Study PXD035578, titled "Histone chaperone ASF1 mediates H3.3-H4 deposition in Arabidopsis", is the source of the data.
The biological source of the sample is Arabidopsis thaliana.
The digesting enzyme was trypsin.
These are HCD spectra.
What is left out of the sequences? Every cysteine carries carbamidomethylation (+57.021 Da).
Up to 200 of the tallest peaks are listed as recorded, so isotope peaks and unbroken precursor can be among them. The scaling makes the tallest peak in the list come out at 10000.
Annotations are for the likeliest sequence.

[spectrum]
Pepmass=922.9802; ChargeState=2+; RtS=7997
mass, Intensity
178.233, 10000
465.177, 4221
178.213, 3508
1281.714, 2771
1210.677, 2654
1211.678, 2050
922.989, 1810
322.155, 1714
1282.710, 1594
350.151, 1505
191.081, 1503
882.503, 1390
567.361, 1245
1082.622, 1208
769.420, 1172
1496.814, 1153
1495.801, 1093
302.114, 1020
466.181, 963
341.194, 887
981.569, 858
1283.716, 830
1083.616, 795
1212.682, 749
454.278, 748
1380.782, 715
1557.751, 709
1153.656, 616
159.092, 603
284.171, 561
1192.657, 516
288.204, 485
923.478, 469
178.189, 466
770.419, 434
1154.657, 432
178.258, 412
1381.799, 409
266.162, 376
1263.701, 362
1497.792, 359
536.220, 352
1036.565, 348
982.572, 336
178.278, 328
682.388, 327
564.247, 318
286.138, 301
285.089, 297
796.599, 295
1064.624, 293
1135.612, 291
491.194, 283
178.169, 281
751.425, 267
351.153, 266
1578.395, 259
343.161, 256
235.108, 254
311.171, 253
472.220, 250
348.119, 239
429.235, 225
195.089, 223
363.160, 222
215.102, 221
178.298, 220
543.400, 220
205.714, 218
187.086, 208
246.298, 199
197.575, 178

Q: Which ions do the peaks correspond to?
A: 284.171 = y(2) +HK; 341.194 = y(3) +G; 454.278 = y(4) +L; 567.361 = y(5) +L; 682.388 = y(6) +D; 769.420 = y(7) +S; 882.503 = y(8) +I; 981.569 = y(9) +V; 1082.622 = y(10) +T; 1153.656 = y(11) +A; 1210.677 = y(12) +G; 1281.714 = y(13) +A; 1380.782 = y(14) +V; 1495.801 = y(15) +D; 350.151 = b(2) +YW; 465.177 = b(3) +D; 564.247 = b(4) +V; 266.162 = y(2)-H2O; 1064.624 = y(10)-H2O; 1192.657 = y(12)-H2O; 1263.701 = y(13)-H2O; 322.155 = a(2); 195.089 = GH internal; 215.102 = DV internal; 286.138 = DVA internal; 302.114 = WD internal; 343.161 = DVAG internal; 429.235 = ISDL internal; 472.220 = WDVA internal; 159.092 = imm W; 351.153 = b(2) M+1; 466.181 = b(3) M+1; 770.419 = y(7) M+1; 982.572 = y(9) M+1; 1083.616 = y(10) M+1; 1154.657 = y(11) M+1; 1211.678 = y(12) M+1; 1212.682 = y(12) M+2; 1282.710 = y(13) M+1; 1283.716 = y(13) M+2; 1496.814 = y(15) M+1

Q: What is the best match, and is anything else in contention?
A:
#1 YWDVAGATVISDLLGHK | confident

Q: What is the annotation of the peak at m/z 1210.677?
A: The peak at m/z 1210.677 belongs to y(12), i.e. the last 12 residues (GATVISDLLGHK), charge 1+.

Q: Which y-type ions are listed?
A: y2, y3, y4, y5, y6, y7, y8, y9, y10, y11, y12, y13, y14 and y15.

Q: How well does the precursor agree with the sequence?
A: The mass error is -0.5 ppm, as the calculated m/z is 922.9807.